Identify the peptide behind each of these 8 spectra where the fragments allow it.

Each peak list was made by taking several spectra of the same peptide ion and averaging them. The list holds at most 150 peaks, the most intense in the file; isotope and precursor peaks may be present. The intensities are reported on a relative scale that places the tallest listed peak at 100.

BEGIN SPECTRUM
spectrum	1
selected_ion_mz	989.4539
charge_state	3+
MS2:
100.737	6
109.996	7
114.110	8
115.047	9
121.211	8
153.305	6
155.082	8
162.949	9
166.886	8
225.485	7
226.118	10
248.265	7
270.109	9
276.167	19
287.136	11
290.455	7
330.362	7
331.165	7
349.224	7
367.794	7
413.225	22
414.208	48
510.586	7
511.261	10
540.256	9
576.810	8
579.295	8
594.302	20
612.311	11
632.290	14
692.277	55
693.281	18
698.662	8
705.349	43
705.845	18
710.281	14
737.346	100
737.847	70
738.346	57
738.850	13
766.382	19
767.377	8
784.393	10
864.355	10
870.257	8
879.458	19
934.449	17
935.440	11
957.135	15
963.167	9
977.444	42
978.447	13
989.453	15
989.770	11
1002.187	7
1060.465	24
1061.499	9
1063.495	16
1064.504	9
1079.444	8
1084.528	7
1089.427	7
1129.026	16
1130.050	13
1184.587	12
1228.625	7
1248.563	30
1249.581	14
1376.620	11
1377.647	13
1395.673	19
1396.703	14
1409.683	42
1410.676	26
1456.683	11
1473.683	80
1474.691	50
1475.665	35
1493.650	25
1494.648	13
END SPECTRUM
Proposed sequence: (itraq4)-AES(ph)PTPGLTQGTEPGAGQEGAM(ox)FVHTR
Assignment confidence: very likely
Competing matches: none in contention
Modified residues: an iTRAQ 4-plex tag on the N-terminus, phosphorylation on S3 and oxidation on M22
Share of listed intensity explained: 77%
Bonds covered: 10 of 26
Protein's organism: Mus musculus
Interpreted peaks: 114.110 tag reporter, 155.082 internal-PG, 226.118 internal-PGA, 276.167 y2, 287.136 internal-TQG, 413.225 y3, 414.208 b3-H3PO4, 511.261 b4-H3PO4, 612.311 b5-H3PO4, 692.277 b5-H2O, 693.281 b5-H2O isotope, 705.349 y14-CH4SO++, 705.845 y14-CH4SO++ isotope, 710.281 b5, 737.346 y14++, 737.847 y14++ isotope, 738.346 y14++ 2nd isotope, 738.850 y14++ 3rd isotope, 766.382 b7-H3PO4, 767.377 b7-H3PO4 isotope, 864.355 b7, 879.458 b8-H3PO4, 934.449 y8, 935.440 y8 isotope, 977.444 b8, 978.447 b8 isotope, 989.453 precursor+++, 1060.465 b9-H2O, 1063.495 y9, 1064.504 y9 isotope, 1129.026 y22++, 1248.563 y11, 1249.581 y11 isotope, 1376.620 y13, 1395.673 b13-H3PO4, 1409.683 y14-CH4SO, 1410.676 y14-CH4SO isotope, 1456.683 y14-NH3, 1473.683 y14, 1474.691 y14 isotope, 1475.665 b13-H2O, 1493.650 b13, 1494.648 b13 isotope

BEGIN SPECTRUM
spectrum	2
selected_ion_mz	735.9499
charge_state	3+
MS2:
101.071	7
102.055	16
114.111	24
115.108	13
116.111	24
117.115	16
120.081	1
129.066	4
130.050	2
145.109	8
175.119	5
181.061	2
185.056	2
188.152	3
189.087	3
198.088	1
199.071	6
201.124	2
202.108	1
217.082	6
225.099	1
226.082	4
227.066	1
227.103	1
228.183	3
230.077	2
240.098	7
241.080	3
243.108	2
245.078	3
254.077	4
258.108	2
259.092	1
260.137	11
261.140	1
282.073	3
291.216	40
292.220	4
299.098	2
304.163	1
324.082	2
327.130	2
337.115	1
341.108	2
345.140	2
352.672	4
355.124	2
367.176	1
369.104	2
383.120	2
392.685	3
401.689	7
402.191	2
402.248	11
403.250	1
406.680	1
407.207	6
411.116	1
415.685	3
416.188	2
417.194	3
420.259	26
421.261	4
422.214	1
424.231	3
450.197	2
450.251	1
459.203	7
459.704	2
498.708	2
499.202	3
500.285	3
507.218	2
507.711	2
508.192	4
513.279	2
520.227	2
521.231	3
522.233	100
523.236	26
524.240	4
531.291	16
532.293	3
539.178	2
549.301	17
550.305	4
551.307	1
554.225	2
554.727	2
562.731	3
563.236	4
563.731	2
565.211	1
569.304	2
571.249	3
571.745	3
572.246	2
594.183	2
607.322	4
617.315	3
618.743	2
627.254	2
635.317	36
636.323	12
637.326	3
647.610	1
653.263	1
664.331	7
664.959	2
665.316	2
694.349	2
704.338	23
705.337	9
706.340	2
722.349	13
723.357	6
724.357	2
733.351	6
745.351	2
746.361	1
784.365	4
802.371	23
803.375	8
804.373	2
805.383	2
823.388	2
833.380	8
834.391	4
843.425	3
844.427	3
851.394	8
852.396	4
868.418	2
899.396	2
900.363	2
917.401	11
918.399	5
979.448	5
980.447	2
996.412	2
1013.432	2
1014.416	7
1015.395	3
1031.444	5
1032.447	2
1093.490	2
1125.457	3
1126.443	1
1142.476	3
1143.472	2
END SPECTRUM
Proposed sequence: (itraq4)-DFDISEQNDS(ph)S(ph)DEEK(itraq4)
Assignment confidence: near certain
Competing matches: none in contention
Modified residues: an iTRAQ 4-plex tag on the N-terminus, phosphorylation on S10, phosphorylation on S11 and an iTRAQ 4-plex tag on K15
Share of listed intensity explained: 70%
Bonds covered: 12 of 14
Protein's organism: Mus musculus
Interpreted peaks: 101.071 imm Q, 102.055 imm E, 114.111 tag reporter, 115.108 tag reporter, 116.111 tag reporter, 117.115 tag reporter, 120.081 imm F, 145.109 cleaved tag, 189.087 internal-SE-CO, 199.071 internal-SE-H2O, 201.124 internal-IS, 217.082 internal-SE, 227.066 internal-DE-H2O, 230.077 internal-ND, 240.098 internal-EQ-H2O, 241.080 internal-EE-H2O, 243.108 internal-QN, 245.078 internal-DE, 258.108 internal-EQ, 259.092 internal-EE, 260.137 b1, 261.140 b1 isotope, 291.216 y1, 292.220 y1 isotope, 327.130 internal-SEQ-H2O, 345.140 internal-SEQ, 367.176 y5-H3PO4++, 402.248 y2-H2O, 403.250 y2-H2O isotope, 407.207 b2, 420.259 y2, 421.261 y2 isotope, 508.192 y7-H3PO4++, 522.233 b3, 523.236 b3 isotope, 524.240 b3 2nd isotope, 531.291 y3-H2O, 532.293 y3-H2O isotope, 549.301 y3, 550.305 y3 isotope, 551.307 y3 2nd isotope, 565.211 y8-H3PO4++, 607.322 a4, 635.317 b4, 636.323 b4 isotope, 637.326 b4 2nd isotope, 664.331 y4, 694.349 a5, 704.338 b5-H2O, 705.337 b5-H2O isotope, 706.340 b5-H2O 2nd isotope, 722.349 b5, 723.357 b5 isotope, 724.357 b5 2nd isotope, 733.351 y5-H3PO4, 823.388 a6, 833.380 b6-H2O, 834.391 b6-H2O isotope, 851.394 b6, 852.396 b6 isotope, 979.448 b7, 980.447 b7 isotope, 1093.490 b8

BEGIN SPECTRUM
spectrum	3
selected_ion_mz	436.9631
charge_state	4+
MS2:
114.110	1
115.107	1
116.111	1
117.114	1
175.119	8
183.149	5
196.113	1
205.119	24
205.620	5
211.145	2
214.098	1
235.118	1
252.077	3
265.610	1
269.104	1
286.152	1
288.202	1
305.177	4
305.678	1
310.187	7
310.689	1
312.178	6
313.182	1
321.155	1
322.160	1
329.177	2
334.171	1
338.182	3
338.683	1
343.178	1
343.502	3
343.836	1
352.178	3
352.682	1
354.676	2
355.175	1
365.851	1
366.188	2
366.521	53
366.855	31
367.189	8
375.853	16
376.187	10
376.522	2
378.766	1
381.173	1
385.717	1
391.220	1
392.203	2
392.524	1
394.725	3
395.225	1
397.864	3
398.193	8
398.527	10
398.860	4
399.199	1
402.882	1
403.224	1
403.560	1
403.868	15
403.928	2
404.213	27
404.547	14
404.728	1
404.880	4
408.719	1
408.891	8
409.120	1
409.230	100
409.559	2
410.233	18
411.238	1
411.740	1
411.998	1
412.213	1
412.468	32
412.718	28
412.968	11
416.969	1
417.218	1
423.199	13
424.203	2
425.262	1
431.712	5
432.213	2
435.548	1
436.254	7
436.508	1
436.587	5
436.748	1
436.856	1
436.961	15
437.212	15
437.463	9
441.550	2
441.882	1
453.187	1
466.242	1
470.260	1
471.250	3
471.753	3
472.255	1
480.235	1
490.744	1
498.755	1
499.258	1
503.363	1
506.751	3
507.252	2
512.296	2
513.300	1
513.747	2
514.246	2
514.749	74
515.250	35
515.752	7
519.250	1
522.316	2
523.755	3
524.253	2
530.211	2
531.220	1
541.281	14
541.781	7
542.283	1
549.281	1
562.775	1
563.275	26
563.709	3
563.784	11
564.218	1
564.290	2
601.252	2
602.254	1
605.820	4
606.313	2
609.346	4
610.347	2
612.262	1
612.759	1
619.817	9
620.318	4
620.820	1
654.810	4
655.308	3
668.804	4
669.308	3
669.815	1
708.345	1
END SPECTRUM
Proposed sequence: no reliable match

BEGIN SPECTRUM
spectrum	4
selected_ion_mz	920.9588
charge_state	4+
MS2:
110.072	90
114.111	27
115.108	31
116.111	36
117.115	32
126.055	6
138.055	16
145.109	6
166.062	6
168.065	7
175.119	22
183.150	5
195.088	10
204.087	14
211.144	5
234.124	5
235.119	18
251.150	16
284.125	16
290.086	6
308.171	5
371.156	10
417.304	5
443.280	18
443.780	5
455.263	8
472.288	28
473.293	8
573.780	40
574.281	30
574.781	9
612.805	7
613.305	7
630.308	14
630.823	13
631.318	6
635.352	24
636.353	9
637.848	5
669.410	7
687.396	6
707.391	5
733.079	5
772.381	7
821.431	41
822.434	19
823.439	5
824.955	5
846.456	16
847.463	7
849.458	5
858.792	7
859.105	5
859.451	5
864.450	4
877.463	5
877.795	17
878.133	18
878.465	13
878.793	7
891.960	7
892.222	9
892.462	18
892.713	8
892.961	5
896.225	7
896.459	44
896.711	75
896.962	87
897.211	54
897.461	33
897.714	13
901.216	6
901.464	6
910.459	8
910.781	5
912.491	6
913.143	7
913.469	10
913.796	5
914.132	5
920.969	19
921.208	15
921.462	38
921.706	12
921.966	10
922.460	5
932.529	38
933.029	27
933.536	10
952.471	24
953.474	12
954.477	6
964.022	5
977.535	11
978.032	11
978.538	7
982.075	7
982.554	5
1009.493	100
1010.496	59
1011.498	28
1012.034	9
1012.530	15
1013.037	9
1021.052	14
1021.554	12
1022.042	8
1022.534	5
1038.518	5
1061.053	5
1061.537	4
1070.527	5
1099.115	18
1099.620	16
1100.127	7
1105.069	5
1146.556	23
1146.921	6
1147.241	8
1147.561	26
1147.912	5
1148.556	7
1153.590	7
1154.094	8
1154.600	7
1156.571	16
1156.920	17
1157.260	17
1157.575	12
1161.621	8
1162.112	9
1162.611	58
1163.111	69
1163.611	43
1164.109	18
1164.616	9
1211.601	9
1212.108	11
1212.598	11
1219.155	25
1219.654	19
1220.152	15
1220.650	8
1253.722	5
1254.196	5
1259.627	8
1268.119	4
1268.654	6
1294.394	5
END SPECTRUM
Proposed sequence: (itraq4)-K(itraq4)S(ph)GSTDSLNPRPQTTISPADLHGMWYPTVR
Assignment confidence: toss-up
Competing matches: (itraq4)-K(itraq4)SGS(ph)TDSLNPRPQTTISPADLHGMWYPTVR - long shot; (itraq4)-K(itraq4)SGSTDS(ph)LNPRPQTTISPADLHGMWYPTVR - long shot; (itraq4)-K(itraq4)SGST(ph)DSLNPRPQTTISPADLHGMWYPTVR - long shot
The fragments leave the site open.
Protein's organism: Mus musculus
Interpreted peaks for the first candidate: 110.072 imm H, 114.111 tag reporter, 115.108 tag reporter, 116.111 tag reporter, 117.115 tag reporter, 145.109 cleaved tag, 175.119 y1, 195.088 internal-HG, 251.150 internal-LH, 284.125 internal-PAD, 308.171 internal-LHG, 371.156 internal-SPAD, 417.304 b1, 455.263 y4-NH3, 472.288 y4, 473.293 y4 isotope, 573.780 y9++, 574.281 y9++ isotope, 574.781 y9++ 2nd isotope, 635.352 y5, 636.353 y5 isotope, 707.391 b11-H3PO4++, 821.431 y6, 822.434 y6 isotope, 823.439 y6 2nd isotope, 896.459 precursor-H3PO4++++, 896.711 precursor-H3PO4++++ isotope, 896.962 precursor-H3PO4++++ 2nd isotope, 897.211 precursor-H3PO4++++ 3rd isotope, 910.459 b23+++, 910.781 b23+++ isotope, 913.143 y24+++, 913.469 y24+++ isotope, 913.796 y24+++ 2nd isotope, 914.132 y24+++ 3rd isotope, 920.969 precursor++++, 921.208 precursor++++ isotope, 921.462 precursor++++ 2nd isotope, 921.706 precursor++++ 3rd isotope, 952.471 y7, 953.474 y7 isotope, 954.477 y7 2nd isotope, 977.535 b16-H3PO4++, 978.032 b16-H3PO4++ isotope, 978.538 b16-H3PO4++ 2nd isotope, 1009.493 y8, 1010.496 y8 isotope, 1011.498 y8 2nd isotope, 1021.052 b17-H3PO4++, 1021.554 b17-H3PO4++ isotope, 1022.042 b17-H3PO4++ 2nd isotope, 1022.534 b17-H3PO4++ 3rd isotope, 1061.053 b17-H2O++, 1061.537 b17-NH3++, 1070.527 b26+++, 1146.556 y9, 1147.561 y9 isotope, 1148.556 y9 2nd isotope, 1162.611 b20-H3PO4++, 1163.111 b20-H3PO4++ isotope, 1163.611 b20-H3PO4++ 2nd isotope, 1164.109 b20-H3PO4++ 3rd isotope, 1211.601 b20++, 1212.108 b20++ isotope, 1212.598 b20++ 2nd isotope, 1219.155 b21-H3PO4++, 1219.654 b21-H3PO4++ isotope, 1220.152 b21-H3PO4++ 2nd isotope, 1220.650 b21-H3PO4++ 3rd isotope, 1259.627 y10, 1268.119 b21++

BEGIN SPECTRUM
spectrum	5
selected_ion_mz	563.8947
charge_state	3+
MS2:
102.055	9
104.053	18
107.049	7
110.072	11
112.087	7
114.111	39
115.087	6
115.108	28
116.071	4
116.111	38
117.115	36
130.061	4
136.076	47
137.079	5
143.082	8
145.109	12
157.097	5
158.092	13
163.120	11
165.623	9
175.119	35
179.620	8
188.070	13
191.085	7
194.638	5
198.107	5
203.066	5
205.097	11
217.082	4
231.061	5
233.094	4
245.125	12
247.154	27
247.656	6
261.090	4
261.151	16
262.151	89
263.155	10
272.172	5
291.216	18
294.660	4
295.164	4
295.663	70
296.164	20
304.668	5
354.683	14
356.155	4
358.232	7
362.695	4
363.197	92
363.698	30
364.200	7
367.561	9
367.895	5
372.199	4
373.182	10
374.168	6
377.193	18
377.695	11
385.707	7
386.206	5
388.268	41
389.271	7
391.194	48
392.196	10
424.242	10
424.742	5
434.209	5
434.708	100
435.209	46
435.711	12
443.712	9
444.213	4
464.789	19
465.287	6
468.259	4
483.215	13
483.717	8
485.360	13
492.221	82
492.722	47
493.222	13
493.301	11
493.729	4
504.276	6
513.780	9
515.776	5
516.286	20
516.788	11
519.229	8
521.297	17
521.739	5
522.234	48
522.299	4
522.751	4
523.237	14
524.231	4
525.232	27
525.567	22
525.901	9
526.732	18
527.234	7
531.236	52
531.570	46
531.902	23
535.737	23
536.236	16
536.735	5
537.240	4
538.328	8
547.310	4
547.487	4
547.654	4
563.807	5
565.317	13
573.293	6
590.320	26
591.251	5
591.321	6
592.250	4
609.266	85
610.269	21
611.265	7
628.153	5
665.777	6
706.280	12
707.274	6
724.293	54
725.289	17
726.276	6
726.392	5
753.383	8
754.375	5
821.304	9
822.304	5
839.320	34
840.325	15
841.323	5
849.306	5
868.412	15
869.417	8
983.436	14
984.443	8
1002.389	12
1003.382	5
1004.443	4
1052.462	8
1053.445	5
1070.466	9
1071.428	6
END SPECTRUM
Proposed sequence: (itraq4)-RGYS(ph)YDDSMESR
Assignment confidence: near certain
Competing matches: none in contention
Modified residues: an iTRAQ 4-plex tag on the N-terminus and phosphorylation on S4
Share of listed intensity explained: 68%
Bonds covered: 10 of 11
Protein's organism: Mus musculus
Interpreted peaks: 102.055 imm E, 104.053 imm M, 112.087 imm R-NH3, 114.111 tag reporter, 115.108 tag reporter, 116.111 tag reporter, 117.115 tag reporter, 136.076 imm Y, 137.079 imm Y isotope, 145.109 cleaved tag, 158.092 y1-NH3, 175.119 y1, 179.620 b2++, 203.066 internal-DS, 217.082 internal-ES, 231.061 internal-DD, 233.094 internal-ME-CO, 245.125 y2-NH3, 261.090 internal-ME, 261.151 b3++, 262.151 y2, 263.155 y2 isotope, 295.663 b4-H3PO4++, 296.164 b4-H3PO4++ isotope, 358.232 b2, 373.182 y3-H2O, 374.168 y3-NH3, 377.193 b5-H3PO4++, 377.695 b5-H3PO4++ isotope, 391.194 y3, 392.196 y3 isotope, 434.708 b6-H3PO4++, 435.209 b6-H3PO4++ isotope, 435.711 b6-H3PO4++ 2nd isotope, 492.221 b7-H3PO4++, 492.722 b7-H3PO4++ isotope, 493.222 b7-H3PO4++ 2nd isotope, 493.301 a3, 493.729 b7-H3PO4++ 3rd isotope, 521.297 b3, 522.234 y4, 522.299 b3 isotope, 523.237 y4 isotope, 524.231 y4 2nd isotope, 531.236 precursor-H3PO4+++, 531.570 precursor-H3PO4+++ isotope, 531.902 precursor-H3PO4+++ 2nd isotope, 535.737 b8-H3PO4++, 536.236 b8-H3PO4++ isotope, 536.735 b8-H3PO4++ 2nd isotope, 537.240 b8-H3PO4++ 3rd isotope, 590.320 b4-H3PO4, 591.251 y5-H2O, 591.321 b4-H3PO4 isotope, 609.266 y5, 610.269 y5 isotope, 611.265 y5 2nd isotope, 665.777 b10-H3PO4++, 706.280 y6-H2O, 707.274 y6-NH3, 724.293 y6, 725.289 y6 isotope, 753.383 b5-H3PO4, 754.375 b5-H3PO4 isotope, 821.304 y7-H2O, 822.304 y7-H2O isotope, 839.320 y7, 840.325 y7 isotope, 841.323 y7 2nd isotope, 868.412 b6-H3PO4, 869.417 b6-H3PO4 isotope, 983.436 b7-H3PO4, 984.443 b7-H3PO4 isotope, 1002.389 y8, 1003.382 y8 isotope, 1070.466 b8-H3PO4

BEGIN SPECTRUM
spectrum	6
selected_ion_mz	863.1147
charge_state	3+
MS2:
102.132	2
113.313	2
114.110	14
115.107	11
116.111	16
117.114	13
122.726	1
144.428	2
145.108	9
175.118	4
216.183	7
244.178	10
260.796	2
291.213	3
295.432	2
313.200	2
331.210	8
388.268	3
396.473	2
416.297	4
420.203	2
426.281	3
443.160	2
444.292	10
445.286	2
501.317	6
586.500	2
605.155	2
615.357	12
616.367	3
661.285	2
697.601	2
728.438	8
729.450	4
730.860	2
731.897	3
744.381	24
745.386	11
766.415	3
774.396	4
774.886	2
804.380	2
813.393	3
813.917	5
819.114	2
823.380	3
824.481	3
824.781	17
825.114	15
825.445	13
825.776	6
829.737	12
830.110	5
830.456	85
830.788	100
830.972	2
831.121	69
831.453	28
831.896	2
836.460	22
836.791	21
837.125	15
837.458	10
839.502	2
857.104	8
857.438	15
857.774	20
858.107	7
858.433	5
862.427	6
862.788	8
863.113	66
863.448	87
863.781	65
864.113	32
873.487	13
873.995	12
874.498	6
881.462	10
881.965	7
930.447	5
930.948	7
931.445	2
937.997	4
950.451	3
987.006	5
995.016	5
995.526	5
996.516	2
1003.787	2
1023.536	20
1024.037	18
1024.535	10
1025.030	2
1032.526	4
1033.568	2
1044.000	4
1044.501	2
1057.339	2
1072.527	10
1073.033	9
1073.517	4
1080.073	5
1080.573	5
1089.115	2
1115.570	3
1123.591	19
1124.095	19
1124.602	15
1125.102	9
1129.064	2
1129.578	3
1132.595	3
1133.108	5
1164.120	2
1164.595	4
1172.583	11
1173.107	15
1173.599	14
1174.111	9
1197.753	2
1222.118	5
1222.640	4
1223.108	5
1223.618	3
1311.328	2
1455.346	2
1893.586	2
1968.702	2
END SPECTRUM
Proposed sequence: (itraq4)-VSIGNITLSPAVSRHS(ph)PVQMNR
Assignment confidence: very likely
Competing matches: none in contention
Modified residues: an iTRAQ 4-plex tag on the N-terminus and phosphorylation on S16
Share of listed intensity explained: 77%
Bonds covered: 10 of 21
Protein's organism: Mus musculus
Interpreted peaks: 114.110 tag reporter, 115.107 tag reporter, 116.111 tag reporter, 117.114 tag reporter, 145.108 cleaved tag, 175.118 y1, 216.183 a1, 244.178 b1, 313.200 b2-H2O, 331.210 b2, 416.297 a3, 420.203 y3, 426.281 b3-H2O, 444.292 b3, 501.317 b4, 615.357 b5, 616.367 b5 isotope, 728.438 b6, 729.450 b6 isotope, 744.381 y6, 745.386 y6 isotope, 774.396 y14-H3PO4++, 774.886 y14-H3PO4++ isotope, 813.393 y7-H3PO4, 823.380 y14++, 830.456 precursor-H3PO4+++, 830.788 precursor-H3PO4+++ isotope, 831.121 precursor-H3PO4+++ 2nd isotope, 831.453 precursor-H3PO4+++ 3rd isotope, 857.104 precursor-H2O+++, 857.438 precursor-NH3+++, 857.774 precursor-NH3+++ isotope, 858.107 precursor-NH3+++ 2nd isotope, 858.433 precursor-NH3+++ 3rd isotope, 863.113 precursor+++, 863.448 precursor+++ isotope, 863.781 precursor+++ 2nd isotope, 864.113 precursor+++ 3rd isotope, 873.487 b16-H3PO4++, 873.995 b16-H3PO4++ isotope, 874.498 b16-H3PO4++ 2nd isotope, 881.462 y16-H3PO4++, 881.965 y16-H3PO4++ isotope, 930.447 y16++, 930.948 y16++ isotope, 931.445 y16++ 2nd isotope, 937.997 y17-H3PO4++, 950.451 y8-H3PO4, 987.006 y17++, 995.016 y18-H3PO4++, 995.526 y18-H3PO4++ isotope, 1023.536 y19-H3PO4++, 1024.037 y19-H3PO4++ isotope, 1024.535 y19-H3PO4++ 2nd isotope, 1025.030 y19-H3PO4++ 3rd isotope, 1044.000 y18++, 1044.501 y18++ isotope, 1072.527 y19++, 1073.033 y19++ isotope, 1073.517 y19++ 2nd isotope, 1080.073 y20-H3PO4++, 1080.573 y20-H3PO4++ isotope, 1123.591 y21-H3PO4++, 1124.095 y21-H3PO4++ isotope, 1124.602 y21-H3PO4++ 2nd isotope, 1125.102 y21-H3PO4++ 3rd isotope, 1129.064 y20++, 1129.578 y20++ isotope, 1172.583 y21++

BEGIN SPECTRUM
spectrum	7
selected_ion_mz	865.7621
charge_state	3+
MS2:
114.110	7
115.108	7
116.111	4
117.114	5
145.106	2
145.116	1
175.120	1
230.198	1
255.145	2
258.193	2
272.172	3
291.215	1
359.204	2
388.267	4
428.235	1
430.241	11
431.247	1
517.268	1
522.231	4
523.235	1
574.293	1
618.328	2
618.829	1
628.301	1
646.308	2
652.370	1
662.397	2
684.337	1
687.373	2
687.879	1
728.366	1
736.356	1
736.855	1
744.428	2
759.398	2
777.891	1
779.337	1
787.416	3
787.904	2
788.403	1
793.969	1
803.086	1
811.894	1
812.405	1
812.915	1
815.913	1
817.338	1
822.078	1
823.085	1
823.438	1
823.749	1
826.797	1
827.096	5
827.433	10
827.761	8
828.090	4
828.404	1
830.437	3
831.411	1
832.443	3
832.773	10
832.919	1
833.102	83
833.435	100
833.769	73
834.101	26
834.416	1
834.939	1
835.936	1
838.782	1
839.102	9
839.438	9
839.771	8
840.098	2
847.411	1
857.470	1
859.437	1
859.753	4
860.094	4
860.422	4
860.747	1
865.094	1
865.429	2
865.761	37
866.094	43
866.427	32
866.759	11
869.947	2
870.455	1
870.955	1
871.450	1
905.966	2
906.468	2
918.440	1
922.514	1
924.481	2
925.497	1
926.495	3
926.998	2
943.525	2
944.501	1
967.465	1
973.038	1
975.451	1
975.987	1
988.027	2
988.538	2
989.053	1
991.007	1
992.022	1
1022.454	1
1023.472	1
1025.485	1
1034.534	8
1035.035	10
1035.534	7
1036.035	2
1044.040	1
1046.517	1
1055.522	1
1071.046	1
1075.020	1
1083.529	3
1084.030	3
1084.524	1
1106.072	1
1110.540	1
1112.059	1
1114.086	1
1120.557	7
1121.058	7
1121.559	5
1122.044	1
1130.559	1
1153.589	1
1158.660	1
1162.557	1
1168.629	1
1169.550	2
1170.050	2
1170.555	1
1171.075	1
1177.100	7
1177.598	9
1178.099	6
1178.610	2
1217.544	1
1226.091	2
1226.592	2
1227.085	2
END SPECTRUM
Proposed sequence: (itraq4)-LGDSELALVC(cam)SQRPAS(ph)LSQSPR
Assignment confidence: very likely
Competing matches: none in contention
Modified residues: an iTRAQ 4-plex tag on the N-terminus, carbamidomethylation on C10 and phosphorylation on S16
Share of listed intensity explained: 79%
Bonds covered: 13 of 21
Protein's organism: Mus musculus
Interpreted peaks: 114.110 tag reporter, 115.108 tag reporter, 116.111 tag reporter, 117.114 tag reporter, 145.106 cleaved tag, 175.120 y1, 230.198 a1, 255.145 y2-NH3, 258.193 b1, 272.172 y2, 359.204 y3, 430.241 b3, 431.247 b3 isotope, 517.268 b4, 574.293 y5, 618.328 a5, 628.301 b5-H2O, 646.308 b5, 687.373 y6, 728.366 y13-H3PO4++, 759.398 b6, 777.891 y14-H3PO4++, 787.416 b13++, 827.433 y8-H3PO4, 830.437 b7, 833.102 precursor-H3PO4+++, 833.435 precursor-H3PO4+++ isotope, 833.769 precursor-H3PO4+++ 2nd isotope, 834.101 precursor-H3PO4+++ 3rd isotope, 834.416 y15-H3PO4++, 859.753 precursor-H2O+++, 860.094 precursor-H2O+++ isotope, 860.422 precursor-H2O+++ 2nd isotope, 860.747 precursor-H2O+++ 3rd isotope, 865.761 precursor+++, 866.094 precursor+++ isotope, 866.427 precursor+++ 2nd isotope, 866.759 precursor+++ 3rd isotope, 869.947 y16-H3PO4++, 870.455 y16-H3PO4++ isotope, 870.955 y16-H3PO4++ 2nd isotope, 871.450 y16-H3PO4++ 3rd isotope, 905.966 b16-H3PO4++, 906.468 b16-H3PO4++ isotope, 924.481 y9-H3PO4, 925.497 b8-H2O, 926.495 y17-H3PO4++, 926.998 y17-H3PO4++ isotope, 943.525 b8, 991.007 y18-H3PO4++, 1022.454 y9, 1023.472 y9 isotope, 1034.534 y19-H3PO4++, 1035.035 y19-H3PO4++ isotope, 1035.534 y19-H3PO4++ 2nd isotope, 1036.035 y19-H3PO4++ 3rd isotope, 1046.517 b18-NH3++, 1075.020 y19-NH3++, 1083.529 y19++, 1084.030 y19++ isotope, 1084.524 y19++ 2nd isotope, 1110.540 b19-NH3++, 1120.557 y21-H3PO4++, 1121.058 y21-H3PO4++ isotope, 1121.559 y21-H3PO4++ 2nd isotope, 1122.044 y21-H3PO4++ 3rd isotope, 1162.557 b20++, 1169.550 y21++, 1170.050 y21++ isotope, 1170.555 y21++ 2nd isotope, 1171.075 y21++ 3rd isotope

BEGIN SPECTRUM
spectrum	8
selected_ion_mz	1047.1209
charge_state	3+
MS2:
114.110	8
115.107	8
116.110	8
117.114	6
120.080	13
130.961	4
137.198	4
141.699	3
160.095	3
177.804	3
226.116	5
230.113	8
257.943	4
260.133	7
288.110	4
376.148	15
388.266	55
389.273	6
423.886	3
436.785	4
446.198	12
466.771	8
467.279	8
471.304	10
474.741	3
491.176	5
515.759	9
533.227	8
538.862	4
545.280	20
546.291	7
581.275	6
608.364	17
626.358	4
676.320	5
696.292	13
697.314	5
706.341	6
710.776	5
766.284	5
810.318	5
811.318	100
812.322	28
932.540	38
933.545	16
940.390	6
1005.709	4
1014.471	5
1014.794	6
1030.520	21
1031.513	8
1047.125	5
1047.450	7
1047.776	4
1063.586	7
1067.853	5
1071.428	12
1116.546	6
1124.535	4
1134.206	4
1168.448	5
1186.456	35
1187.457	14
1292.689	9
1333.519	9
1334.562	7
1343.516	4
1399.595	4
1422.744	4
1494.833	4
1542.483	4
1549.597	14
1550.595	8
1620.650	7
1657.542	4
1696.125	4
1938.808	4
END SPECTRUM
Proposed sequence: (itraq4)-DGESYDPYDFSEAETQMPQVHT(ph)PK(itraq4)
Assignment confidence: near certain
Competing matches: none in contention
Modified residues: an iTRAQ 4-plex tag on the N-terminus, phosphorylation on T22 and an iTRAQ 4-plex tag on K24
Share of listed intensity explained: 79%
Bonds covered: 14 of 23
Protein's organism: Mus musculus
Interpreted peaks: 114.110 tag reporter, 115.107 tag reporter, 116.110 tag reporter, 117.114 tag reporter, 120.080 imm F, 226.116 internal-PQ, 230.113 internal-TQ, 260.133 b1, 376.148 internal-YDP, 388.266 y2, 389.273 y2 isotope, 446.198 b3, 466.771 y7-H3PO4++, 467.279 y7-H3PO4++ isotope, 471.304 y3-H3PO4, 491.176 internal-DPYD, 515.759 y7++, 533.227 b4, 581.275 y8++, 608.364 y4-H3PO4, 696.292 b5, 706.341 y4, 811.318 b6, 812.322 b6 isotope, 932.540 y7-H3PO4, 933.545 y7-H3PO4 isotope, 1014.471 precursor-H3PO4+++, 1014.794 precursor-H3PO4+++ isotope, 1030.520 y7, 1031.513 y7 isotope, 1047.125 precursor+++, 1047.450 precursor+++ isotope, 1047.776 precursor+++ 2nd isotope, 1063.586 y8-H3PO4, 1071.428 b8, 1168.448 b9-H2O, 1186.456 b9, 1187.457 b9 isotope, 1292.689 y10-H3PO4, 1333.519 b10, 1549.597 b12, 1550.595 b12 isotope, 1620.650 b13

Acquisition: The sample originates from Mus musculus. Fragment ions were generated by HCD.